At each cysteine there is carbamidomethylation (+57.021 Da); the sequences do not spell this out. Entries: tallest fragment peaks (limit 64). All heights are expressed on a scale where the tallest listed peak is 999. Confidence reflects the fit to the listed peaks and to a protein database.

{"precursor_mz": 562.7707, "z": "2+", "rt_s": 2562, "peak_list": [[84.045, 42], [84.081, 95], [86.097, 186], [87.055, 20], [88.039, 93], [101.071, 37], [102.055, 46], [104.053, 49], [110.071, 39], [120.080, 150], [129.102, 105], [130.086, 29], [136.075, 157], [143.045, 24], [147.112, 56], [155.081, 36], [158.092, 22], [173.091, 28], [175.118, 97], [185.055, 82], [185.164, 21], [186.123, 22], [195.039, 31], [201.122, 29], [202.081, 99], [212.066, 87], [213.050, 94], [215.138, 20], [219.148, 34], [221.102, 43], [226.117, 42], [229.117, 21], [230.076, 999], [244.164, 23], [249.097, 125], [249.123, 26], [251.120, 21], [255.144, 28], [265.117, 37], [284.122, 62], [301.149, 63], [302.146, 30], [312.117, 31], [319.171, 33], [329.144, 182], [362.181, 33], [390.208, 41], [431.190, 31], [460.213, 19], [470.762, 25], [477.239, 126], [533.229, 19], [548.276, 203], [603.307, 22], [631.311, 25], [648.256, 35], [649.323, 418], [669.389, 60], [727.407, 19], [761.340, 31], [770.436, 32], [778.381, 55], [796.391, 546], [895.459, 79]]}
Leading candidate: DNVFTASAGSR, probability 99%
PTMs: none; Chemical formula: C46H73N15O18; Theoretical neutral mass: 1123.5258 Da; Error: +0.9 ppm; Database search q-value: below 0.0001; Measured neutral mass: 1123.527 Da
Labelled peaks: 230.08 b2, 796.39 y8, 649.32 y7, 548.28 y6, 329.14 b3, 120.08 immonium F, 477.24 y5, 202.08 a2, 175.12 y1, 213.05 b2-NH3, 88.04 a1, 212.07 b2-H2O, 895.46 y9, 301.15 a3, 778.38 y8-H2O, 390.21 y4, 155.08 internal-TA-H2O, 319.17 y3, 312.12 b3-NH3, 302.15 y3-NH3, 173.09 internal-TA, 249.12 internal-FT, 631.31 y7-H2O, 158.09 y1-NH3, 87.06 immonium N, 460.21 y5-NH3

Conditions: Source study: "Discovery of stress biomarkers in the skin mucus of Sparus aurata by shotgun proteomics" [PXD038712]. The sample under study is from Sparus aurata. Conditions of this sample: material: skin mucus; treatment: hypoxia. The digestion used trypsin. Instrument of acquisition: Q Exactive.